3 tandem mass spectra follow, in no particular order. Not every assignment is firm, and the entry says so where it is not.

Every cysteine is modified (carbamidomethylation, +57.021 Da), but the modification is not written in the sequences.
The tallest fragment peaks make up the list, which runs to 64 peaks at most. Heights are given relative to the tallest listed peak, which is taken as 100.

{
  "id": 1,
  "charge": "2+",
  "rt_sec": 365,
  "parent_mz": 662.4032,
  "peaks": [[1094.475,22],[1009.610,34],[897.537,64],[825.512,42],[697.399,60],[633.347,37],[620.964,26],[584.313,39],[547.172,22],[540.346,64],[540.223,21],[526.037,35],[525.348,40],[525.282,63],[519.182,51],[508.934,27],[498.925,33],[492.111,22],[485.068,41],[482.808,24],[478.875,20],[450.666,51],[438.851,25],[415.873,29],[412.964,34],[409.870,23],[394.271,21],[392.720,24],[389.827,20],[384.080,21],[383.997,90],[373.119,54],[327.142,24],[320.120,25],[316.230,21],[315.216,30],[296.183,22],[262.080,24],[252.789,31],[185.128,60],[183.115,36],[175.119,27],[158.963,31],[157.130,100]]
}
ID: AIKNINEIIAPK [0.90]
Precursor error: -0.3 ppm
Species: Plasmodium falciparum
Assigned peaks: 897.537 y8; 185.128 b2; 540.346 b5; 1009.610 b9; 157.130 a2

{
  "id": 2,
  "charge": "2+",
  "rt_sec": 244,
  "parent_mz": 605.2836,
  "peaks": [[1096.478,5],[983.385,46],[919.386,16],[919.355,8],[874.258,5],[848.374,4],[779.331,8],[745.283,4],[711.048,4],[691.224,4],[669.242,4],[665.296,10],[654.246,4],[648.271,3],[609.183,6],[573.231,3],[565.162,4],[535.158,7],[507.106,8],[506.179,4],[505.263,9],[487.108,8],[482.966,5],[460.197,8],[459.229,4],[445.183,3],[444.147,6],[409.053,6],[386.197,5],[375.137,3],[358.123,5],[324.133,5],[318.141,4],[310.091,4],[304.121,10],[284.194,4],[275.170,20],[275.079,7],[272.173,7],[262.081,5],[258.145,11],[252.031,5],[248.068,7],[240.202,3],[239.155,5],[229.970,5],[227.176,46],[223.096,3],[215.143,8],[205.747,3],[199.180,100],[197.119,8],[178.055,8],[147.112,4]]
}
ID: LIGM[Oxidation]NCTEQK [0.99]
Precursor error: -0.2 ppm
Species: Plasmodium falciparum
Assigned peaks: 147.112 y1; 275.170 y2; 505.263 y4; 665.296 y5; 779.331 y6; 983.385 y8; 1096.478 y9; 227.176 b2; 284.194 b3; 258.145 y2-NH3; 386.197 y3-H2O; 648.271 y5-NH3; 919.386 y8-CH4SO; 199.180 a2; 275.079 internal NC

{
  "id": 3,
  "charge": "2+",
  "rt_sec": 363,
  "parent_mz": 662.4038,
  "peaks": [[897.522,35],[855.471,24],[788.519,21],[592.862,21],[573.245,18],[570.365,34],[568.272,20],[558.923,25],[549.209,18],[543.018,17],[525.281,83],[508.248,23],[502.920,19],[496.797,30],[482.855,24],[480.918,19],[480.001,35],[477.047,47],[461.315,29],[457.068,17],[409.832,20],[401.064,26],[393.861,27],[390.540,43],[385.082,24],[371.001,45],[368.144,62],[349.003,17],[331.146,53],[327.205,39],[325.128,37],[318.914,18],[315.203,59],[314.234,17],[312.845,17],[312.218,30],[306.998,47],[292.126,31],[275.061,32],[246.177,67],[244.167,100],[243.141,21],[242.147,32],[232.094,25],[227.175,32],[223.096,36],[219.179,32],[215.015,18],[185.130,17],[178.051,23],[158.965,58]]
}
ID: no reliable match

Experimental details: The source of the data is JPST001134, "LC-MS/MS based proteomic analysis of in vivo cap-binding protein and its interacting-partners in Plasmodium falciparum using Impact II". Derived from Plasmodium falciparum 3D7. The study asks which Plasmodium falciparum proteins bind the mRNA 5′-cap in vivo, to test whether eIF4E, eIF4A and eIF4G form an eIF4F complex. Native parasite protein extract was bound to m7GTP agarose beads, eluted with m7GTP and analysed by LC-MS/MS, with non-methylated GTP beads as the control. Conditions of this sample: strain: 3D7. Protease: trypsin. Acquisition instrument: impact II.